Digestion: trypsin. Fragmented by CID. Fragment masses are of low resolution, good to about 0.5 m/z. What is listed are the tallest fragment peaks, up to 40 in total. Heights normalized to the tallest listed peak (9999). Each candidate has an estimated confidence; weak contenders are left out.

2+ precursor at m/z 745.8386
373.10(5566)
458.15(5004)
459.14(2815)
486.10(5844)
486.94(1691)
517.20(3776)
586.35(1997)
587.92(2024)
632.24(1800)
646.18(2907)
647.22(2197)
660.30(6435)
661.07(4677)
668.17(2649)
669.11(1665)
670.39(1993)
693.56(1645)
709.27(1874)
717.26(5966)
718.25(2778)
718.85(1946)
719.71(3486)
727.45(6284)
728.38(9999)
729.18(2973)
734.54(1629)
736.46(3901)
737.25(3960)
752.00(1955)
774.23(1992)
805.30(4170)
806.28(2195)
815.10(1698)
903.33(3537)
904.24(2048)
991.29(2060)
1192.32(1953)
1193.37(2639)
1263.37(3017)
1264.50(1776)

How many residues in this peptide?
Number of residues: 12.

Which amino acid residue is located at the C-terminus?
Arginine, i.e. R.

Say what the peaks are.
459.14 b4
517.20 y4
632.24 y10²⁺
646.18 y5
717.26 y6
718.25 y6 M+1
736.46 precursor-H2O²⁺
774.23 b6
903.33 y7
904.24 y7 M+1
1192.32 y9
1263.37 y10
1264.50 y10 M+1

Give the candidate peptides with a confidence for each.
NLAC[Carbamidomethyl]EWAEDNIR - 99%

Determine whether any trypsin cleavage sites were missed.
No site was missed.